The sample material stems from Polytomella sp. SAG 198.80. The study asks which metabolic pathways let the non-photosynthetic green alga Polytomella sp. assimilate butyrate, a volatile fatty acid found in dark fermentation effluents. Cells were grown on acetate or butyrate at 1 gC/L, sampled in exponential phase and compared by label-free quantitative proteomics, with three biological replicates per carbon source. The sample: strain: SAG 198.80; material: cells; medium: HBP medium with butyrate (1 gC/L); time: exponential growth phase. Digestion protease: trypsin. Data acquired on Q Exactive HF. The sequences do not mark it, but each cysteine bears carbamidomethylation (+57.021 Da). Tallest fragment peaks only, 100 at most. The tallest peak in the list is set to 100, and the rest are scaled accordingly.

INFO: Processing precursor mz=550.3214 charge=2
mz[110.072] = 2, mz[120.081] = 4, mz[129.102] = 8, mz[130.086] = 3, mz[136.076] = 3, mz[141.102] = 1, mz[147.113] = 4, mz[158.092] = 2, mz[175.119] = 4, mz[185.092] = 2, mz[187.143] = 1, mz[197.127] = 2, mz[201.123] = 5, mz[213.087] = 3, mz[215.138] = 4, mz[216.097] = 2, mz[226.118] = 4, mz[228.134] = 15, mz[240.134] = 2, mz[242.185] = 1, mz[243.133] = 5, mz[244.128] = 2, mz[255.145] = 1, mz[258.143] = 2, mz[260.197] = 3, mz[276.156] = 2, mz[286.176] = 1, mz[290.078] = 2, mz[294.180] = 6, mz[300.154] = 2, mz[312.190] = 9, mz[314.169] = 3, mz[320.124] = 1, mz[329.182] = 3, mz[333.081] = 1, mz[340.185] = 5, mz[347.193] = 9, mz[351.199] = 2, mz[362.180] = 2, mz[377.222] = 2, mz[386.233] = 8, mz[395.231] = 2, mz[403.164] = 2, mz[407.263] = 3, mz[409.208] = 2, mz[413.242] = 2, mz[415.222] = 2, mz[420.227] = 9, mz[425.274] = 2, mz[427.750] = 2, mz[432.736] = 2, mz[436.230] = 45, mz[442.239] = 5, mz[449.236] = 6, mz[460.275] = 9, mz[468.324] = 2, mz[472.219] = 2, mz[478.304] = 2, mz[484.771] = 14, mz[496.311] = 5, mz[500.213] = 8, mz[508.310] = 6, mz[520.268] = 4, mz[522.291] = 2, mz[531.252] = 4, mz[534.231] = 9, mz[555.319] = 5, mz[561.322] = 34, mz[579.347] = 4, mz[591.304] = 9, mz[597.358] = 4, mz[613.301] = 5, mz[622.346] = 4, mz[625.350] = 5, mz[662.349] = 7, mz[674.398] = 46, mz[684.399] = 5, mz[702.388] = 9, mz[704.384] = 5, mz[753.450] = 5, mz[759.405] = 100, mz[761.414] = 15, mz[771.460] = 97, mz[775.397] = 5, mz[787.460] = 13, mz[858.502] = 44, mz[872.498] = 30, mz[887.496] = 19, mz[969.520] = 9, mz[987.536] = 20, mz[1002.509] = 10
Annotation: 771.460: y7 | 561.322: y5 | 872.498: y8 | 228.134: b2 | 484.771: y9-H2O²⁺ | 460.275: y4 | 347.193: y3 | 969.520: y9-NH3 | 312.190: internal TPL | 129.102: y1-H2O | 386.233: y7²⁺ | 294.180: internal TPL-H2O | 496.311: internal PLTLA | 753.450: b7 | 625.350: internal PLTLAE | 147.113: y1 | 314.169: internal LAE | 329.182: b3 | 130.086: y1-NH3 | 258.143: y2-H2O | 522.291: b5-NH3 | 425.274: internal PLTL | 276.156: y2 | 413.242: internal TPLT | 409.208: b4-NH3 | 427.750: y8-H2O²⁺ | 286.176: internal TLA
Proposed sequence: LNTPLTLAEK (firm)
Chemical formula: C49H86N12O16
Precursor neutral mass: 1098.628 Da
Order not shown by the fragments: L1-N2, P4-L5